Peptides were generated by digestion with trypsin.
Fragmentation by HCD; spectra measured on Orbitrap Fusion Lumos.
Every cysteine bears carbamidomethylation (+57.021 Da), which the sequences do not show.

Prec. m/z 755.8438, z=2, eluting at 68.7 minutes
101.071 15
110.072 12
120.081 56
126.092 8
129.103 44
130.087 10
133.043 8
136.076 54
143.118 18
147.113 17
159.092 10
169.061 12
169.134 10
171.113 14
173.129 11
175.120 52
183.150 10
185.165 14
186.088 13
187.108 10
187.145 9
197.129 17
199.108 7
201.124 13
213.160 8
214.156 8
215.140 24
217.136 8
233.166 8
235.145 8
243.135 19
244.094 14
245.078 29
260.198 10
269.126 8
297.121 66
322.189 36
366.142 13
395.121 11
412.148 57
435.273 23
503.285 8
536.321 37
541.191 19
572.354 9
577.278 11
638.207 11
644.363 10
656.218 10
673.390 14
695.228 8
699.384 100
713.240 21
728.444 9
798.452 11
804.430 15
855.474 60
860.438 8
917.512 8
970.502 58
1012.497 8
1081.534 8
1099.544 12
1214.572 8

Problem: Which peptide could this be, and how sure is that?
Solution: [Gln->pyro-Glu]-QGQDEDGVYTLFR
Confidence: almost certain

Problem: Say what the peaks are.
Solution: 101.071 immonium Q, 120.081 immonium F, 136.076 immonium Y, 169.061 b2, 175.120 y1, 186.088 internal-GQ, 187.145 internal-TL-CO, 197.129 internal-TL-H2O, 215.140 internal-TL, 244.094 internal-QD, 245.078 internal-DE, 269.126 a3, 297.121 b3, 322.189 y2, 395.121 b4-NH3, 412.148 b4, 435.273 y3, 536.321 y4, 541.191 b5, 638.207 b6-H2O, 656.218 b6, 695.228 b7-H2O, 699.384 y5, 713.240 b7, 798.452 y6, 855.474 y7, 970.502 y8, 1081.534 y9-H2O, 1099.544 y9, 1214.572 y10

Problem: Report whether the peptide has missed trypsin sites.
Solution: No, none.

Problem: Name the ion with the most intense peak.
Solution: m/z 699.384 is labelled y5, which refers to the last 5 residues (YTLFR), charge 1+.

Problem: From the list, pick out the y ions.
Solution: y1, y2, y3, y4, y5, y6, y7, y8, y9 and y10.

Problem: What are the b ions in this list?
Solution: b2, b3, b4, b5, b6 and b7.